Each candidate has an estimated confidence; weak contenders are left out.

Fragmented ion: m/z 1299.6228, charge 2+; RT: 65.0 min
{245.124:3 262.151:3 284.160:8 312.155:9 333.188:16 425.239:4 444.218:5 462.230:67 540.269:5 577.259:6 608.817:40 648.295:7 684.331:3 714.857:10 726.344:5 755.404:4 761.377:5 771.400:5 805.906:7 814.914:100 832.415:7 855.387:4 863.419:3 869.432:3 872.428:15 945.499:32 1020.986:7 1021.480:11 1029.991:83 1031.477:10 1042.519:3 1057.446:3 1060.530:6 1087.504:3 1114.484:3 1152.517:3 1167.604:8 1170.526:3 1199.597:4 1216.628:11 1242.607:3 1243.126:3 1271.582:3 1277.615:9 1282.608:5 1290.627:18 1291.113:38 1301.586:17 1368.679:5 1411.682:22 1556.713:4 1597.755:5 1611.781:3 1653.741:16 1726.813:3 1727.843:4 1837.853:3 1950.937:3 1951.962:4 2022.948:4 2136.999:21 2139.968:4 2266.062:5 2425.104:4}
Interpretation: D(-h2o)TILDWEDSLPDRDLALADEASR [uncertain, 60%]; or DT(-h2o)ILDWEDSLPDRDLALADEASR [outside chance, 25%]; or something else [outside chance, 15%]
Protein: NAD-dependent protein deacylase sirtuin-6 (SIRT6, Q8N6T7) | Location: 183-205 | Taxon: Homo sapiens
Ion assignments for the first candidate: y2 262.151; y3 333.188; y4 462.230; y5 577.259; y6 648.295; y7 761.377; y8 832.415; y9 945.499; y10 1060.530; y11 1216.628; y11(2+) 608.817; y13(2+) 714.857; y14(2+) 771.400; y15(2+) 814.914; y16(2+) 872.428; y18(2+) 1029.991; y19(2+) 1087.504; b3 312.155; b4 425.239; b5 540.269; b6 726.344; b7 855.387; b9 1057.446; b10 1170.526; b14 1653.741; b16 1837.853; b17 1950.937; b19 2136.999; b20 2266.062; y2-NH3 245.124; y4-H2O 444.218; y10-H2O 1042.519; y11-NH3 1199.597; y13-NH3 1411.682; y15-H2O(2+) 805.906; y16-NH3 1726.813; y16-H2O(2+) 863.419; y18-H2O(2+) 1020.986; y18-NH3(2+) 1021.480; y22-NH3(2+) 1242.607; b10-H2O 1152.517; a3 284.160; precursor-NH3(2+) 1291.113

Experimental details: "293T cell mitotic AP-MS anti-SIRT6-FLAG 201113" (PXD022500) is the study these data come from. The sample is from Homo sapiens. The sample: strain: HEK293T; material: cells; treatment: paclitaxel (mitotic arrest); time: mitosis; medium: DMEM with 10% fetal bovine serum; extract: anti-FLAG immunoprecipitation, in-gel digest. The sample was digested using trypsin. Instrument: Q Exactive HF, HCD.